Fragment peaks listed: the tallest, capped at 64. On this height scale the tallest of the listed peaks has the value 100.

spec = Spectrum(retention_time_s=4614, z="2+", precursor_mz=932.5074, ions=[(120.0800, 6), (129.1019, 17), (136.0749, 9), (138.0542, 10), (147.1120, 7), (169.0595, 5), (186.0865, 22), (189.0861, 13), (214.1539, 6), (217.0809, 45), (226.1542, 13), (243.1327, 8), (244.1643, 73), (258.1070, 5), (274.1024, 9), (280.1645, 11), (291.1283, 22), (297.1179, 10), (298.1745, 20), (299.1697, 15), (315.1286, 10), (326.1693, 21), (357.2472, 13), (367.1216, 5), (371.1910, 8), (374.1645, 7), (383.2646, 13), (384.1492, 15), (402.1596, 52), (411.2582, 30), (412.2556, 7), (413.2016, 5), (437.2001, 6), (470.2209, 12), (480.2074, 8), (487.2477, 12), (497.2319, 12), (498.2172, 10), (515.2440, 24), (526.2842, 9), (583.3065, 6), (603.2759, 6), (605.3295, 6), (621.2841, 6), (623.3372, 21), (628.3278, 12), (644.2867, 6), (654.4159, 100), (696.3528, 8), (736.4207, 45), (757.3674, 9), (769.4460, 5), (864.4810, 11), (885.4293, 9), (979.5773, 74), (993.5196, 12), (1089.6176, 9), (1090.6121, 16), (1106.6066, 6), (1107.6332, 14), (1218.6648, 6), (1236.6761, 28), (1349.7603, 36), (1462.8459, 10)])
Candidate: SEGQILEQPLDPSLIPK
Confidence: confident, 99%
Formula: C83H138N20O28
Calculated monoisotopic mass: 1862.9989 Da
Share of listed intensity explained: 79%
Bonds covered: 12 of 16
Source protein: Coiled-coil domain-containing protein 80 (CCDC80, Q76M96)
Residues whose order the peaks leave open: S1-E2, P9-L10, P12-L14
Interpreted peaks: 147.1120 (y1); 244.1643 (y2); 357.2472 (y3); 654.4159 (y6); 769.4460 (y7); 979.5773 (y9); 1107.6332 (y10); 1236.6761 (y11); 1349.7603 (y12); 1462.8459 (y13); 217.0809 (b2); 274.1024 (b3); 402.1596 (b4); 515.2440 (b5); 628.3278 (b6); 757.3674 (b7); 885.4293 (b8); 129.1019 (y1-18); 226.1542 (y2-18); 1089.6176 (y10-18); 1090.6121 (y10-17); 1218.6648 (y11-18); 384.1492 (b4-18); 497.2319 (b5-18); 498.2172 (b5-17); 189.0861 (a2); 374.1645 (a4); 487.2477 (a5); 186.0865 (int GQ); 243.1327 (int LE); 258.1070 (int EQ); 280.1645 (int PSL-18); 297.1179 (int EGQ-18); 298.1745 (int PSL); 299.1697 (int GQI); 315.1286 (int EGQ); 326.1693 (int PLD); 371.1910 (int LEQ); 411.2582 (int PSLI); 412.2556 (int GQIL); 413.2016 (int LDPS); 623.3372 (int PLDPSL)

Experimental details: Sample organism: Homo sapiens. Recorded for this sample: material: tumor tissue; clinical group: clear cell renal cell carcinoma; extract: HLA class II peptides (Tü39 and L243 immunoprecipitation). Protease: none. Peptides were fragmented with HCD and the spectra were recorded on LTQ Orbitrap.